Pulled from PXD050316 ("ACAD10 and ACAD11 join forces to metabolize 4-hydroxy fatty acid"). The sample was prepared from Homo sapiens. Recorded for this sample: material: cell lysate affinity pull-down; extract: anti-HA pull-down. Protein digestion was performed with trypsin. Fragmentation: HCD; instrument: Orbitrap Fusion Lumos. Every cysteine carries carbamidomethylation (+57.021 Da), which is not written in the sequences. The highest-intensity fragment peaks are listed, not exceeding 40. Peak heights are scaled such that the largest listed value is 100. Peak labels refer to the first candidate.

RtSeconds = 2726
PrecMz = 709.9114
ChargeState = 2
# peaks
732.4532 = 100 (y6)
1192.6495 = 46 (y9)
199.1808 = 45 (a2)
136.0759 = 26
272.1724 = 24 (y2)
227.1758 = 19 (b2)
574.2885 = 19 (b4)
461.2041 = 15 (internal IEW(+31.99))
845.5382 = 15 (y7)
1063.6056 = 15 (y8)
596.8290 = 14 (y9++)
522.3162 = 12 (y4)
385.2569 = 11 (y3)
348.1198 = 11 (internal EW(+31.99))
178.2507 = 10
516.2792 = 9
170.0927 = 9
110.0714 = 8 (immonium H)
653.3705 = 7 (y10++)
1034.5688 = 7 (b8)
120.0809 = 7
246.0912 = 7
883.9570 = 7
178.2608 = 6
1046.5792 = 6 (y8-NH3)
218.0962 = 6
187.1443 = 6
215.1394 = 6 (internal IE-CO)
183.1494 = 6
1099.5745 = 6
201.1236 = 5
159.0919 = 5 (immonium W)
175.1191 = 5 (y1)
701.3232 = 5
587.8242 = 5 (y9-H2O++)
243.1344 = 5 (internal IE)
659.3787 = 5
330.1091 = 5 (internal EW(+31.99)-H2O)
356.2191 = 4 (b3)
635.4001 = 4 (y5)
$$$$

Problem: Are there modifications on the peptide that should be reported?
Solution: Yes, the peptide bears dioxidation on W4.

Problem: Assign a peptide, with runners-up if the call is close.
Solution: LIEW(+31.99)LPLHLPR
Confidence: 0.90

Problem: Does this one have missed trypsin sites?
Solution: Missed sites: 0.

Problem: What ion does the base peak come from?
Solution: mz=732.4532; ion=y6; description=the last 6 residues (PLHLPR), charge 1+

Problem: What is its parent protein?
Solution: Acyl-CoA dehydrogenase family member 10 (ACAD10, Q6JQN1), residues 443 to 453.

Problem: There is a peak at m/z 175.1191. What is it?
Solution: At m/z 175.1191 the ion is y1, which denotes the last residue (R), charge 1+.